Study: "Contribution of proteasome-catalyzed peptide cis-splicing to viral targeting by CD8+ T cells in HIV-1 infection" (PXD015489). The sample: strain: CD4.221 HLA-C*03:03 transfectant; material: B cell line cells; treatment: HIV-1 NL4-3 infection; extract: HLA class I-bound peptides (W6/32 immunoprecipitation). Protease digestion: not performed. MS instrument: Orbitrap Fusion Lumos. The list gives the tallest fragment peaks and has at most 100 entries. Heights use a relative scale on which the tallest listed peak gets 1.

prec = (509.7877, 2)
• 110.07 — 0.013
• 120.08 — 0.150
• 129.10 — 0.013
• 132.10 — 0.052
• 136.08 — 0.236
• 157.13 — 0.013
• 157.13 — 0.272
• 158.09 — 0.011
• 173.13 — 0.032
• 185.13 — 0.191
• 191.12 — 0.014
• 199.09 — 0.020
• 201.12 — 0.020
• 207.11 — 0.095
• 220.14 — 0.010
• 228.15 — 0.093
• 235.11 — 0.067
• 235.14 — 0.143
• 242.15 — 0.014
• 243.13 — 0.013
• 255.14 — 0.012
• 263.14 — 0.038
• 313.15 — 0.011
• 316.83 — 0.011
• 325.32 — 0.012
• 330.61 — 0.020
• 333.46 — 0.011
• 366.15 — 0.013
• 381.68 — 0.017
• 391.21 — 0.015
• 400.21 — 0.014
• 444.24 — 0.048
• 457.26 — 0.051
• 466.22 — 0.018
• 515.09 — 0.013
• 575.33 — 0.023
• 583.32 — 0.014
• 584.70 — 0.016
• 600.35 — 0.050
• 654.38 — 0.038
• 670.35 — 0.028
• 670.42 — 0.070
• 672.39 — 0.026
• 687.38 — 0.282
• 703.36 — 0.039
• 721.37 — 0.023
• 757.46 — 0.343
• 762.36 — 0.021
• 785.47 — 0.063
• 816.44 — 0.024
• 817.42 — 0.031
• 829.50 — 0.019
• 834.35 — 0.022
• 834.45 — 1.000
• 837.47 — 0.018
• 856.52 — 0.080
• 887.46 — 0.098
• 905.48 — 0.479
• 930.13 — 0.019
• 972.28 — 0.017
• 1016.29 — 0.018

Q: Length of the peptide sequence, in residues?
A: The peptide is 9 residues long.

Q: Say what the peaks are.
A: 132.10 y1+; 444.24 y4+; 600.35 y5+; 687.38 y6+; 834.45 y7+; 905.48 y8+; 185.13 b2+; 575.33 b5+; 242.15 y2-H2O+; 243.13 y2-NH3+; 583.32 y5-NH3+; 670.35 y6-NH3+; 816.44 y7-H2O+; 817.42 y7-NH3+; 157.13 a2+; 207.11 FS-CO internal; 235.11 FS internal; 313.15 PSQ internal; 391.21 FSR internal; 120.08 immonium F

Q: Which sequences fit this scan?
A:
1. LAFSRPSQL: almost certain